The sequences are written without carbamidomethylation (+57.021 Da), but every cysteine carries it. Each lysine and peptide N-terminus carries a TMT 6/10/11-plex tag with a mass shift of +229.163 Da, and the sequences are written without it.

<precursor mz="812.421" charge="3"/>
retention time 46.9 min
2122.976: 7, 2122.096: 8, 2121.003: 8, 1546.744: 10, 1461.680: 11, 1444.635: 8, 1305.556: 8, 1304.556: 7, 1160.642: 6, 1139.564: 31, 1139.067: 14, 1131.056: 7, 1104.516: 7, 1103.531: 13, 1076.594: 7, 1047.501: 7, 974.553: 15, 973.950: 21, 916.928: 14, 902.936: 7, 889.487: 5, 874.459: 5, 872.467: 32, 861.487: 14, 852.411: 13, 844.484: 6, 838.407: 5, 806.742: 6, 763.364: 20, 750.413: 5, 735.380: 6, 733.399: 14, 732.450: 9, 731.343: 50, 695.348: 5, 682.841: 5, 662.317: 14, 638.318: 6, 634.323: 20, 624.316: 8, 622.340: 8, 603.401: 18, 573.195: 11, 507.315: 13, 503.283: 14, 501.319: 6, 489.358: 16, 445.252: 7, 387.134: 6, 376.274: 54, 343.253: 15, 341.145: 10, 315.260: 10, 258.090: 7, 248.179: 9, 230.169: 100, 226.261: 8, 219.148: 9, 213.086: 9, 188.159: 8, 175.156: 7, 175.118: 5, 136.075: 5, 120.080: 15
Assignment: LCMVRPCEADLEENIK 0.99
Source protein: CCN family member 2 (CCN2, P29279)
What each peak is: intact tag at 230.169; PC internal at 258.090; a1 at 315.260; b1 at 343.253; y1 at 376.274; PCE internal at 387.134; b5²⁺ at 445.252; y2 at 489.358; b2 at 503.283; PCEAD internal at 573.195; y3 at 603.401; b3 at 634.323; b8²⁺ at 638.318; b10²⁺ at 731.343; y4 at 732.450; b4 at 733.399; p-NH3³⁺ at 806.742; b12²⁺ at 852.411; y5 at 861.487; b5-NH3 at 872.467; b5 at 889.487; b13²⁺ at 916.928; b14²⁺ at 973.950; y8 at 1160.642; b10 at 1461.680; y11 at 1546.744

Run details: The biological material was derived from Homo sapiens. Sample details: strain: SaOS-2; material: osteosarcoma cells; tmt mix: MST4 overexpression and empty vector control, three replicates each. The sample was digested using trypsin. Tandem mass spectra were obtained on Orbitrap Fusion by means of HCD fragmentation.